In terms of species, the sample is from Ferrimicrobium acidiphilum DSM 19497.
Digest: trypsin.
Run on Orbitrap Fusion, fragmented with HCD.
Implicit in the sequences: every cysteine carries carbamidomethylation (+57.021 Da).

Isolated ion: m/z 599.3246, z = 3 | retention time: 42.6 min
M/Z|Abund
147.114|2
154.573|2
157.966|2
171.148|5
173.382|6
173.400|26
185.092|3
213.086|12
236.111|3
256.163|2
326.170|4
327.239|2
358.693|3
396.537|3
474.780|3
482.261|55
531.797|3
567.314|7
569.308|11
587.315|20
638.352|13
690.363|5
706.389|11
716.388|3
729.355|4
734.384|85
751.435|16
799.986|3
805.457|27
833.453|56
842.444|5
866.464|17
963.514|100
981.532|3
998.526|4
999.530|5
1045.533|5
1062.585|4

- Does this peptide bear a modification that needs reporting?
  Modifications to report: none.

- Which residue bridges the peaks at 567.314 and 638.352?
  The residue matching the gap of 71.038 is alanine (A), residue mass 71.037.

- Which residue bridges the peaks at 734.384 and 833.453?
  The observed gap, 99.069, agrees with the residue mass of valine (V), 99.068.

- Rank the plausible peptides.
  1. RSLETFVPDLASLGYK 99%

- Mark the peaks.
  {"147.114": "y1", "567.314": "y5", "638.352": "y6", "751.435": "y7", "866.464": "y8", "963.514": "y9", "482.261": "y9(2+)", "1062.585": "y10", "531.797": "y10(2+)", "587.315": "b5", "734.384": "b6", "833.453": "b7", "1045.533": "b9", "569.308": "b5-H2O", "358.693": "b6-H2O(2+)", "706.389": "b13-H2O(2+)", "805.457": "a7", "185.092": "int PD-CO", "213.086": "int PD", "326.170": "int PDL"}

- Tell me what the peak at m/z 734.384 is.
  The ion observed at m/z 734.384 is b6. It represents the first 6 residues (RSLETF), charge 1+.

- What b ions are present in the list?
  b5, b6, b7 and b9.